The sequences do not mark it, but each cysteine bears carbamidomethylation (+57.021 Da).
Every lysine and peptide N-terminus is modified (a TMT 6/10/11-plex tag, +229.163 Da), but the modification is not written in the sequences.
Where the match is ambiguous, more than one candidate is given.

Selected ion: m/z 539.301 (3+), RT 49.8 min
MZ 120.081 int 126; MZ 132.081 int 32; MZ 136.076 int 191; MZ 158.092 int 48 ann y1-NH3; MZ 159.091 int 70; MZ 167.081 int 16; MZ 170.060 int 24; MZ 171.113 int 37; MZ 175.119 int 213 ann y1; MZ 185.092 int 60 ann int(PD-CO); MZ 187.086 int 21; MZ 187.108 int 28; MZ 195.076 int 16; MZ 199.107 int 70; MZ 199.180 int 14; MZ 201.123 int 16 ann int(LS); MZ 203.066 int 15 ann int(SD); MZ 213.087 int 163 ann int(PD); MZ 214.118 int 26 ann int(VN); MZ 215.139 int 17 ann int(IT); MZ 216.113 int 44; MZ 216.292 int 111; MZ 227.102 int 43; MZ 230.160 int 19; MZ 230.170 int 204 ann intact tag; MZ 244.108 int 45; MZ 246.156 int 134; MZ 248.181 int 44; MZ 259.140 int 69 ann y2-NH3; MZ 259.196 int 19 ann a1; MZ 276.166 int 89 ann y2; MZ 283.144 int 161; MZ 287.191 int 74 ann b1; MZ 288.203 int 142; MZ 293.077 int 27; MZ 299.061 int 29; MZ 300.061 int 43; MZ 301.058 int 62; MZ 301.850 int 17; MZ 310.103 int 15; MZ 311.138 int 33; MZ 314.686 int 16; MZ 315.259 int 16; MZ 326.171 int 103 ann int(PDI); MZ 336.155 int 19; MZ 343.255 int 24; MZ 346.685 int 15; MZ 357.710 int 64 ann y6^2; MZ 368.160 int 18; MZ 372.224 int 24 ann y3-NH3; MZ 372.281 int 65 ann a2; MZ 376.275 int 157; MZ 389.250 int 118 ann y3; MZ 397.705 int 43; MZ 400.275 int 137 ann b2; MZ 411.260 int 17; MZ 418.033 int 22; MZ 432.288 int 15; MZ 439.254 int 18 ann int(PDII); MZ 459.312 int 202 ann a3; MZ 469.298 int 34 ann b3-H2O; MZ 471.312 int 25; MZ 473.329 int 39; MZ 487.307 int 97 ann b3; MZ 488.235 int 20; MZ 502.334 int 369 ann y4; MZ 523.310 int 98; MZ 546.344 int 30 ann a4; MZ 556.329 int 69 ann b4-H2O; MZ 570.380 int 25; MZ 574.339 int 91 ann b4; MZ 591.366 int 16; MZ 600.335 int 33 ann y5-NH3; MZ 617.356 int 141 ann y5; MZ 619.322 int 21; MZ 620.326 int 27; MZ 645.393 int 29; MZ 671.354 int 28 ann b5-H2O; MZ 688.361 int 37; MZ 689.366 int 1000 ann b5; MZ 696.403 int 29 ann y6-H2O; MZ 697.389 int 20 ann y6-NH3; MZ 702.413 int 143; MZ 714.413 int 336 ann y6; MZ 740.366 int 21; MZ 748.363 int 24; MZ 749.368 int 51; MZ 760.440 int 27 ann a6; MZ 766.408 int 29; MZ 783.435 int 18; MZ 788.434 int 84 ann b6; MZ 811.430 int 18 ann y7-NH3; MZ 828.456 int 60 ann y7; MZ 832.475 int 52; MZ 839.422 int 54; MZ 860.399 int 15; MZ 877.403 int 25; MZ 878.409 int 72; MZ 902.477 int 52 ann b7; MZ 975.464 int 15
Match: GLSSDVNPDIITR (confidence 99%)
Modified residues: only the fixed ones; Calculated monoisotopic mass: 1614.8780 Da; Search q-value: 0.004; Stretches of unproven order: none

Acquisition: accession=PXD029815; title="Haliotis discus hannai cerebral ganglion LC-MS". The sample was prepared from Haliotis discus hannai. Experimental condition: run type: fraction series; material: cerebral ganglion; time of day: 00:00 (group D) and 12:00 (group L) mixed in TMT set. Enzymatic digestion was performed using trypsin. Spectra were acquired by HCD fragmentation; the instrument was LTQ FT.